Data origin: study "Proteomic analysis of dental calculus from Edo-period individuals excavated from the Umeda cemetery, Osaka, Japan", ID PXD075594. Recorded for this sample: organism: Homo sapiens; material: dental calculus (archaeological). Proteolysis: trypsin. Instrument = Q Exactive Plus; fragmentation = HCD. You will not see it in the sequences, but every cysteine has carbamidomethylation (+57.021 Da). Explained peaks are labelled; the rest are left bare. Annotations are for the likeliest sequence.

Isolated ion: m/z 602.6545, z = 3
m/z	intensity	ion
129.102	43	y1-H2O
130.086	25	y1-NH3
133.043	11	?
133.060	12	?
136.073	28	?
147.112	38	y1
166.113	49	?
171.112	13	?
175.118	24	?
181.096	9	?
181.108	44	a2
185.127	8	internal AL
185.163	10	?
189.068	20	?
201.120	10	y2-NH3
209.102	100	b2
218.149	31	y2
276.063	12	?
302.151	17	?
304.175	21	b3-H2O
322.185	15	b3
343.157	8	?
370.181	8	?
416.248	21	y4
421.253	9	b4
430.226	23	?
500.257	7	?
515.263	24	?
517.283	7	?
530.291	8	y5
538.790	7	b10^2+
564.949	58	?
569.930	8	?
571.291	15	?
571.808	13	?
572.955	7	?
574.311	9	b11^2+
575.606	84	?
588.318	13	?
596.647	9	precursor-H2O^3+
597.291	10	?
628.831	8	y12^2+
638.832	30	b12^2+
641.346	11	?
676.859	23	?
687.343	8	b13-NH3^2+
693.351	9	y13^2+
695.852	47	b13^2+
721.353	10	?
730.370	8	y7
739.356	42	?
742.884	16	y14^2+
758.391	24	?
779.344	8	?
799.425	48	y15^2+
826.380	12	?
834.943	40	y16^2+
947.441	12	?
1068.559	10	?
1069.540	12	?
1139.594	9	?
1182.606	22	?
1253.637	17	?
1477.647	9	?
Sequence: HALVEALRADAENPTAK (99%)
Molecular formula: C77H128N24O26
Theoretical neutral mass: 1804.9432 Da
Matched intensity: 46%
Bond coverage: 11 of 16
Neutral mass: 1804.942 Da
Stretches of unproven order: A6-D10, P14-T15